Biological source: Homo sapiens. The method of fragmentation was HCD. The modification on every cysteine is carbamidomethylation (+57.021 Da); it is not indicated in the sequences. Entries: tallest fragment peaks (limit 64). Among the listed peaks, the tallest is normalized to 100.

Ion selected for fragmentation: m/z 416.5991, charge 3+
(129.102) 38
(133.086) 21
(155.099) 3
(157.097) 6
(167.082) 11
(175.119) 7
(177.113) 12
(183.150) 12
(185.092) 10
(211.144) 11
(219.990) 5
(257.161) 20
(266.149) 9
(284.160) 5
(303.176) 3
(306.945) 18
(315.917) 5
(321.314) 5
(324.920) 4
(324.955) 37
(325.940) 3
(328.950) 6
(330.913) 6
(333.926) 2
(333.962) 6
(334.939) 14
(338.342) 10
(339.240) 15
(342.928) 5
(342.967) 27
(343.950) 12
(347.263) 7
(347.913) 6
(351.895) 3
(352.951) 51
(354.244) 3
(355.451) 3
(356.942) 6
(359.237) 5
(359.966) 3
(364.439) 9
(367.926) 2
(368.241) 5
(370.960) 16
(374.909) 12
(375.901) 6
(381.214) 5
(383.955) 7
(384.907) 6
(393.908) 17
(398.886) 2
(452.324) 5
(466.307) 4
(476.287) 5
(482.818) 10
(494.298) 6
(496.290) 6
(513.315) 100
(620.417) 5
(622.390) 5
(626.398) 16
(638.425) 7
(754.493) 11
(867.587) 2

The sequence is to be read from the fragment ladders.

The precursor m/z of 416.5991 at charge 3+ translates to a neutral mass of 1246.775 Da.

y ladder (C-terminus first), start = water + proton (19.018):
y1 175.119: +156.101 = R
y2 303.176: +128.057 = Q
y4 513.315: +210.139 = a gap consistent with L/I + P
y5 626.398: +113.083 = L/I
y6 754.493: +128.095 = K
y7 867.587: +113.094 = L/I
Gap between the last y ion and the whole peptide (MH+): 380.20 = an open gap

b-ion ladder, read starting at the N-terminus, from a single proton (1.007):
b2 185.092: +184.085 = a gap consistent with P + S
b3 284.160: +99.068 = V
b4 381.214: +97.054 = P
b5 494.298: +113.084 = L/I
b6 622.390: +128.092 = K

Result: [gap 184.085]VPLKL[gap 210.139]QR, incomplete where a mass is shown. L = Leu or Ile.

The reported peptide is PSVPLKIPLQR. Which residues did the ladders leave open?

184.085 = PS (calculated 184.085)
210.139 = PL (calculated 210.137)
Calculated mass 1246.776 Da; observed 1246.775 Da.

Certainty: confident
Annotation: {"157.097": "a2", "167.082": "b2-H2O", "175.119": "y1", "185.092": "b2", "257.161": "y4++", "266.149": "b3-H2O", "284.160": "b3", "303.176": "y2", "339.240": "internal PLK", "359.237": "b7-H2O++", "368.241": "b7++", "381.214": "b4", "452.324": "internal PLKI", "476.287": "b5-H2O", "482.818": "y8++", "494.298": "b5", "496.290": "y4-NH3", "513.315": "y4", "622.390": "b6", "626.398": "y5", "754.493": "y6", "867.587": "y7"}